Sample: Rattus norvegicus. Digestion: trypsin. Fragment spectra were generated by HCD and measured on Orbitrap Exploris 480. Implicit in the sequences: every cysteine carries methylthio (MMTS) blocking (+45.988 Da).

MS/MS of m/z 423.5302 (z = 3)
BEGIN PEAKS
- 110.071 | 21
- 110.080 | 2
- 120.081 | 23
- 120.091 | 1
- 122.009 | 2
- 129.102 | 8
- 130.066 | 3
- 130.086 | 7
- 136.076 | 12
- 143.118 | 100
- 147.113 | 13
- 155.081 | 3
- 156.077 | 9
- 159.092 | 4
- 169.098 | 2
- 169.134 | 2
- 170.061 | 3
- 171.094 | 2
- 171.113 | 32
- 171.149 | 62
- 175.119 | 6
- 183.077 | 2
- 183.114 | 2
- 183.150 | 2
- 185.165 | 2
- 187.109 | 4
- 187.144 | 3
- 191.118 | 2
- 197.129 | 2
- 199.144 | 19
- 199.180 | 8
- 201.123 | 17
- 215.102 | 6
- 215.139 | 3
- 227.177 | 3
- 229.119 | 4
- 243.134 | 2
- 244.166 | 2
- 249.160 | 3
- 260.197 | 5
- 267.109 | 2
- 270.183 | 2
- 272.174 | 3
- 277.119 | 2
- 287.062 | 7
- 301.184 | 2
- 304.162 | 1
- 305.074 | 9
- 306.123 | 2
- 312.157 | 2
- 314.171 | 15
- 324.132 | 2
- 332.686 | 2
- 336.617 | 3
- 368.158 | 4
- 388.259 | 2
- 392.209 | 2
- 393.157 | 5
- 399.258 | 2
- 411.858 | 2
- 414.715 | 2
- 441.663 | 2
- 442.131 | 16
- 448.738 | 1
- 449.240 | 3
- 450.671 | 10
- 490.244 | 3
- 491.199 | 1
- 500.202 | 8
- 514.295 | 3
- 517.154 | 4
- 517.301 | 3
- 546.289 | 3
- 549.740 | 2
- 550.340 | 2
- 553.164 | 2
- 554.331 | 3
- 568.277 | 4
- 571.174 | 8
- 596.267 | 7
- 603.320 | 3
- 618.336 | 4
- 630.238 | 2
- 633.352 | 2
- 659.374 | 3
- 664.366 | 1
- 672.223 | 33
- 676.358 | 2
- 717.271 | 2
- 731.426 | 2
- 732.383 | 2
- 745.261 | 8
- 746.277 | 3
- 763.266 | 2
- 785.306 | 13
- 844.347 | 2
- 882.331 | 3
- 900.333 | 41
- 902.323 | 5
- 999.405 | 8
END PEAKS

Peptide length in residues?
Number of residues: 11.

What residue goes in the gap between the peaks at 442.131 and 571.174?
gap=129.043; residue=glutamate (E); residue mass=129.043

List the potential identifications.
AVVVDITEHCH
Reliability: very high

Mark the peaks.
ion	m/z
a2	143.118
internal VV-CO	171.149
y7	900.333
y5	672.223
b2	171.113
immonium H	110.071
internal VV	199.144
internal DI-CO	201.123
y3	442.131
internal VVD	314.171
y6	785.306
y7 2+	450.671
y2	305.074
y1	156.077
y8	999.405
y4	571.174
y8 2+	500.202
y2-H2O	287.062
internal VD	215.102
y6 2+	393.157
internal DI	229.119
internal VD-CO	187.109
internal TEH	368.158
internal TEHC	517.154
y5 2+	336.617
internal IT	215.139
y7-H2O	882.331
internal IT-CO	187.144
y4-H2O	553.164
b3	270.183
internal EH	267.109
y9 2+	549.740
internal IT-H2O	197.129
y7-H2O 2+	441.663
y8-H2O 2+	491.199

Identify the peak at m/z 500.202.
That peak, m/z 500.202, is y8 2+: the last 8 residues (VDITEHCH), charge 2+.

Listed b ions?
b2 and b3.